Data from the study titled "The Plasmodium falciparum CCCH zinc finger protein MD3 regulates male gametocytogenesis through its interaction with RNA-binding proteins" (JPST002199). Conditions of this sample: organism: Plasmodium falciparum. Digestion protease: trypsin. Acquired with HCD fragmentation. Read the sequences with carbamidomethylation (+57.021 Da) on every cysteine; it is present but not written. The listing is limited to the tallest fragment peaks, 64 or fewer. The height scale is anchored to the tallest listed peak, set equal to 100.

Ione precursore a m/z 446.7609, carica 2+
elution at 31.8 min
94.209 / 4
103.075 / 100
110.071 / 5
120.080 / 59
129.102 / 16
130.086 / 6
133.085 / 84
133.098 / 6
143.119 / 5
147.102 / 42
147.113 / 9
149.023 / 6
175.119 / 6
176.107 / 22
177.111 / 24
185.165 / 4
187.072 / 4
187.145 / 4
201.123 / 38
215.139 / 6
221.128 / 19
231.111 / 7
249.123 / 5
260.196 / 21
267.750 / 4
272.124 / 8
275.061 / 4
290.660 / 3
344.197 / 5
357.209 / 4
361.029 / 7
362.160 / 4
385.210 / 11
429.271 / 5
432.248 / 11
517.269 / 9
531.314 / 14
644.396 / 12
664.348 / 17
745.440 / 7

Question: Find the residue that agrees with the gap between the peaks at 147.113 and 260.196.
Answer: Gap 113.083: leucine or isoleucine (L/I), residue mass 113.084.

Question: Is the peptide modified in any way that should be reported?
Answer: Nope.

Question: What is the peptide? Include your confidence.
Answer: FTIVGDIK [near certain]

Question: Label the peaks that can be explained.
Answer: 120.080 [imm(F)] | 129.102 [y1-H2O] | 130.086 [y1-NH3] | 147.113 [y1] | 221.128 [a2] | 231.111 [b2-H2O] | 249.123 [b2] | 260.196 [y2] | 272.124 [VGD internal] | 344.197 [b3-H2O] | 357.209 [y3-H2O] | 385.210 [IVGD internal] | 432.248 [y4] | 531.314 [y5] | 644.396 [y6] | 745.440 [y7]

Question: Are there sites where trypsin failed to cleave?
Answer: None.